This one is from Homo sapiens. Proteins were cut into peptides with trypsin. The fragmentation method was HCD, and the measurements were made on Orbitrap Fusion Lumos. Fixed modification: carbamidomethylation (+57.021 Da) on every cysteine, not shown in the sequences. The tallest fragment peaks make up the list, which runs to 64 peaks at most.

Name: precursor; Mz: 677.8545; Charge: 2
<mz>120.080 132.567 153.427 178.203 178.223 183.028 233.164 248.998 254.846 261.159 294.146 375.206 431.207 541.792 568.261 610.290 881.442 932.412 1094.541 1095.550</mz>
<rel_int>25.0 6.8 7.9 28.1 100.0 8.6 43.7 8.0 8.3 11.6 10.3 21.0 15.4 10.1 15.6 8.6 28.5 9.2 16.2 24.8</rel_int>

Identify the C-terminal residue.
Residue: glutamine (Q).

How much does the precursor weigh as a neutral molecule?
The m/z less the proton mass (1.00728), all multiplied by 2, is 1353.694 Da.

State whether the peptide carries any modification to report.
Reportable modification: yes; a diglycine remnant of ubiquitin on K5.

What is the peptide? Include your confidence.
1. FINVK(+114.04)AHHFQ [high, 99%]

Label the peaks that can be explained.
233.164 is a2+, 881.442 is y6+, 120.080 is F immonium, 375.206 is b3+, 1094.541 is y8+, 568.261 is y4+, 431.207 is y3+, 261.159 is b2+, 294.146 is y2+

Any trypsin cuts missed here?
None present.

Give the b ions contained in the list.
b2 and b3.

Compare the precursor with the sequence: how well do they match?
By calculation the m/z is 677.8544, which means an error of +0.2 ppm.

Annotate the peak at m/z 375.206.
The peak at m/z 375.206 is b3+: the first 3 residues (FIN), charge 1+.